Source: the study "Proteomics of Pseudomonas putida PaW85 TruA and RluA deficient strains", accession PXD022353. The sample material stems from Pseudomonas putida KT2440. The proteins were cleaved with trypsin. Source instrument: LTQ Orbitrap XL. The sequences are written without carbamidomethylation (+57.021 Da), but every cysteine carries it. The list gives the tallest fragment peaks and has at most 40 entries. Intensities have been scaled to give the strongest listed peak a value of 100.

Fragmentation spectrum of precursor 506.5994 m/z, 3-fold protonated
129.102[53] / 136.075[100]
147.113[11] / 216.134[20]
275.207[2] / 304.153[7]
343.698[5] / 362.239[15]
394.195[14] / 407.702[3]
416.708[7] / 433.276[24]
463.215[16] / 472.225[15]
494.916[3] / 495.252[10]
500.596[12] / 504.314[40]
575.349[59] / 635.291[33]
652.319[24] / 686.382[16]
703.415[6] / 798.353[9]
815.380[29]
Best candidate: QFRGYYQAAASKK (confident)
Modifications: none
Formula: C69H104N20O19
Calculated monoisotopic mass: 1516.7787 Da
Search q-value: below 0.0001
Taxon: Pseudomonas putida
Order not shown by the fragments: Q1-Y5
Fragment annotation: 136.075 (imm Y), 575.349 (y6+), 129.102 (y1-H2O+), 504.314 (y5+), 635.291 (b5-NH3+), 815.380 (b6+), 652.319 (b5+), 433.276 (y4+), 216.134 (int(SK)), 686.382 (y7-NH3+), 463.215 (b7-H2O++), 472.225 (b7++), 362.239 (y3+), 500.596 (parent-H2O+++), 147.113 (y1+), 798.353 (b6-NH3+), 703.415 (y7+), 343.698 (y7-NH3++), 275.207 (y2+)